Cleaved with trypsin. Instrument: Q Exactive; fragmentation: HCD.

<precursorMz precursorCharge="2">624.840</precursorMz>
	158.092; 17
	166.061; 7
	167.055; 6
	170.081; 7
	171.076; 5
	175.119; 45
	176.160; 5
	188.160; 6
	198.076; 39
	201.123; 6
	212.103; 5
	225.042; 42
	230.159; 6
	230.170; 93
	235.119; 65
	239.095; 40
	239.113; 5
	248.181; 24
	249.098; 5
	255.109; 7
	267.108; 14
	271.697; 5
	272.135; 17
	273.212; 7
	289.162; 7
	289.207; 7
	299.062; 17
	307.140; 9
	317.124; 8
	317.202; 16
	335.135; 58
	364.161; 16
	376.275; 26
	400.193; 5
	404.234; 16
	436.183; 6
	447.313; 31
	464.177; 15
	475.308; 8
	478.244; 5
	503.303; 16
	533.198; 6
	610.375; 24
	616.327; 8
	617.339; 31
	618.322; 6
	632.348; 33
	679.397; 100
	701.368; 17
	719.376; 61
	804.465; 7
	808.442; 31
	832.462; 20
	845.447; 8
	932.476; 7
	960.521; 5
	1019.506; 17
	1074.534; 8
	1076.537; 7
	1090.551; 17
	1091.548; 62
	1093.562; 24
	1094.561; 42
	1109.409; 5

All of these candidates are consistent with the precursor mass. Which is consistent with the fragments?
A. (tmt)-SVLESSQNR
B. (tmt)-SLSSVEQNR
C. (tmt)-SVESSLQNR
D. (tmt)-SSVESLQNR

D - (tmt)-SSVESLQNR. b and y ions matched in the spectrum: 6 for A, 6 for B, 9 for C and 12 for D.

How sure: 0.99
Ions assigned: [(175.119, "y1"), (289.162, "y2"), (617.339, "y5"), (845.447, "y7"), (932.476, "y8"), (317.202, "b1"), (404.234, "b2"), (503.303, "b3"), (632.348, "b4"), (719.376, "b5"), (832.462, "b6"), (960.521, "b7"), (158.092, "y1-NH3"), (272.135, "y2-NH3"), (400.193, "y3-NH3"), (701.368, "b5-H2O"), (289.207, "a1"), (475.308, "a3"), (804.465, "a6"), (616.327, "precursor-NH3^2"), (230.170, "whole tag")]